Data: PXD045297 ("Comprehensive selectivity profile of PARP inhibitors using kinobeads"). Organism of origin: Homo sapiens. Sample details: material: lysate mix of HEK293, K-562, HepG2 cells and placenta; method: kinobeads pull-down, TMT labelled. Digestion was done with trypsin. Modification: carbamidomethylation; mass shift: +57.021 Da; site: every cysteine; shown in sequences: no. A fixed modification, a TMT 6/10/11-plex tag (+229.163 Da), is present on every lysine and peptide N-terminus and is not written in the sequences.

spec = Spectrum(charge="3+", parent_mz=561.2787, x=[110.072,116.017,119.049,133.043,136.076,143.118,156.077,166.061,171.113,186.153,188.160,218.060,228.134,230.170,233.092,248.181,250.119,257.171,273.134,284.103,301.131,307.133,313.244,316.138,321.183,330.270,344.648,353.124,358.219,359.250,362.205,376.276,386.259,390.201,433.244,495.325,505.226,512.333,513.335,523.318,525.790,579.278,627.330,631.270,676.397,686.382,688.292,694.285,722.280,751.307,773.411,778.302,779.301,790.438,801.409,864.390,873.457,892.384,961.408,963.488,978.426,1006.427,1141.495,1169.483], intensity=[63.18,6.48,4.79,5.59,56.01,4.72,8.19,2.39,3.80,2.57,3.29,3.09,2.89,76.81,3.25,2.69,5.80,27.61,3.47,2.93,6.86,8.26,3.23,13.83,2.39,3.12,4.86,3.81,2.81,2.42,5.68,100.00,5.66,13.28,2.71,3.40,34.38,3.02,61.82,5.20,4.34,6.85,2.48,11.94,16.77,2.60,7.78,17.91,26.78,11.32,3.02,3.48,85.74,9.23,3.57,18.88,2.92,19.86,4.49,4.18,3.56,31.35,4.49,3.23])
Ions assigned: 110.072 (H immonium); 133.043 (C(cam) immonium); 136.076 (Y immonium); 143.118 (int(GL-28)); 171.113 (int(GL)); 218.060 (int(GC)); 228.134 (int(LN)); 230.170 (intact tag); 257.171 (y2^2+); 273.134 (int(YH-28)); 301.131 (int(YH)); 359.250 (y1-17); 362.205 (a1); 376.276 (y1); 390.201 (b1); 495.325 (y2-18); 505.226 (b2); 513.335 (y2); 676.397 (y3); 694.285 (a4); 722.280 (b4); 751.307 (a5); 773.411 (y4-17); 779.301 (b5); 790.438 (y4); 864.390 (a6); 892.384 (b6); 978.426 (a7); 1006.427 (b7); 1141.495 (a8); 1169.483 (b8)
Call: CDGCGLNYHK (0.99)
PTMs: only the fixed ones | Formula: C65[13C]8H114N18[15N]2O21S2 | From protein: Serine/threonine-protein kinase D2 (PRKD2, Q9BZL6) | Residues: 169-178 | Observed mass: 1680.814 Da